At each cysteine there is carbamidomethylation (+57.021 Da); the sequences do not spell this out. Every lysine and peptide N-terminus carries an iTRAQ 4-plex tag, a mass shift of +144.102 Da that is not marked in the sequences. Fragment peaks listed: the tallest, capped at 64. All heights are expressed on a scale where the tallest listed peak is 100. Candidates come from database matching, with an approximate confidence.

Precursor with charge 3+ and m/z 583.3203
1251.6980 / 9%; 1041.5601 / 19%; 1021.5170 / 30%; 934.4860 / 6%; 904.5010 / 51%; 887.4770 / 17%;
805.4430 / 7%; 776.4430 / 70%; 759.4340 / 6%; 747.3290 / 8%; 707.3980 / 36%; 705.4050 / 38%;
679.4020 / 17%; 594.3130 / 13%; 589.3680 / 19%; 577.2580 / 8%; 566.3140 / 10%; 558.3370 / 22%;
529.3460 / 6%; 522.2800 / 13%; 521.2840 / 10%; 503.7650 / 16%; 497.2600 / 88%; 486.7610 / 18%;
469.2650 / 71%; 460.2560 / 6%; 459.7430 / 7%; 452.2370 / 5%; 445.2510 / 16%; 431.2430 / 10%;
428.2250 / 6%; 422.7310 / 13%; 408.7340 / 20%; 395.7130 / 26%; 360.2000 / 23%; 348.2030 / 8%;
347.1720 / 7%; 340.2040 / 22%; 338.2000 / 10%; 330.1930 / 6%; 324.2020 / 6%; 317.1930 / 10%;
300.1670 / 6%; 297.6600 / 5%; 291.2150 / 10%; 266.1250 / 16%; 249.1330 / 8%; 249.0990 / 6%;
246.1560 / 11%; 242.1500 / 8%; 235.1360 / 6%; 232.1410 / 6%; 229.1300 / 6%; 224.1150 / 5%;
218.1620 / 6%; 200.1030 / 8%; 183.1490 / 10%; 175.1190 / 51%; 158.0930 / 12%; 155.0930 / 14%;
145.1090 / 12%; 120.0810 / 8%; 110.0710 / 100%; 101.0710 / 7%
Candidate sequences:
  TNHPLHQAFLQAAR (high)
Formula: C75[13C]3H122N25[15N]O20; Mass error: -0.5 ppm; Intensity explained: 76%; Cleavages seen: 12 of 13; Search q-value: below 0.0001; Taxon: Mus musculus; Measured neutral mass: 1746.939 Da; Order taken from the database: none
Fragment ions:
- 101.0710: Q immonium
- 110.0710: H immonium
- 120.0810: F immonium
- 145.1090: whole tag
- 158.0930: y1-NH3
- 175.1190: y1
- 200.1030: int(QA)
- 218.1620: a1
- 229.1300: y2-NH3
- 242.1500: int(LQ)
- 246.1560: b1
- 249.1330: b3²⁺
- 266.1250: int(HQ)
- 297.6600: b4²⁺
- 300.1670: y3-NH3
- 317.1930: y3
- 347.1720: int(QAF)
- 348.2030: int(HPL)
- 360.2000: b2
- 422.7310: b6²⁺
- 428.2250: y4-NH3
- 445.2510: y4
- 460.2560: int(QAFL)
- 469.2650: a3
- 486.7610: b7²⁺
- 497.2600: b3
- 521.2840: y9²⁺
- 522.2800: b8²⁺
- 558.3370: y5
- 566.3140: a4
- 594.3130: b4
- 679.4020: a5
- 705.4050: y6
- 707.3980: b5
- 776.4430: y7
- 887.4770: y8-NH3
- 904.5010: y8
- 1041.5601: y9
- 1251.6980: y11

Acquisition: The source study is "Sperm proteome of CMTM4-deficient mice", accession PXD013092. Origin (species): Mus musculus. Recorded for this sample: material: sperm; itraq mix: Cmtm4 knockout and wild type. The digesting enzyme was trypsin. Measured on Q Exactive.